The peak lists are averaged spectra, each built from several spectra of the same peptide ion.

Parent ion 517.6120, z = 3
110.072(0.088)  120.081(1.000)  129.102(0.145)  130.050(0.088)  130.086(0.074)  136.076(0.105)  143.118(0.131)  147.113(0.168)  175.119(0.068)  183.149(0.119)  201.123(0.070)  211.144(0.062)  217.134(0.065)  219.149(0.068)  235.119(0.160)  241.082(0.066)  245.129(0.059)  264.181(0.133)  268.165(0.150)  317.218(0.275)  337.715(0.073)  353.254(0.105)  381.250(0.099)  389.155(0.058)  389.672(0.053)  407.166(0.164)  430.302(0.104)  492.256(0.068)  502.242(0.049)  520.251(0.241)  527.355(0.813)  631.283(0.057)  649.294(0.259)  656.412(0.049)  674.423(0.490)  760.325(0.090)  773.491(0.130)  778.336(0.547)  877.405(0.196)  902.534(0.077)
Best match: PHGDLEEVFPIGLK (secure)
Elemental formula: C72H111N17O21 | Calculated mass: 1549.8140 Da | From protein: Bacterial microcompartment shell protein EutM (eutM, P0ABF4) | Protein positions: 78-91 | Organism: Escherichia coli | Order taken from the database: P1-H2, G3-D4, G12-L13
Labelled peaks: imm F (120.081) | y5 (527.355) | b7 (778.336) | y6 (674.423) | y3 (317.218) | b6 (649.294) | b5 (520.251) | b8 (877.405) | y1 (147.113) | b4 (407.166) | b2 (235.119) | internal PIG (268.165) | y1-H2O (129.102) | y5++ (264.181) | y7 (773.491) | internal PI-CO (183.149) | y4 (430.302) | internal PIGL (381.250) | b7-H2O (760.325) | imm H (110.072) | y8 (902.534) | y1-NH3 (130.086) | y6++ (337.715) | a5 (492.256) | internal FP-CO (217.134) | internal PI (211.144) | internal FP (245.129) | b4-H2O (389.155) | b6-H2O (631.283) | b7++ (389.672) | b5-H2O (502.242)

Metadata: Species sampled: Escherichia coli. For these spectra the fragmentation method was HCD.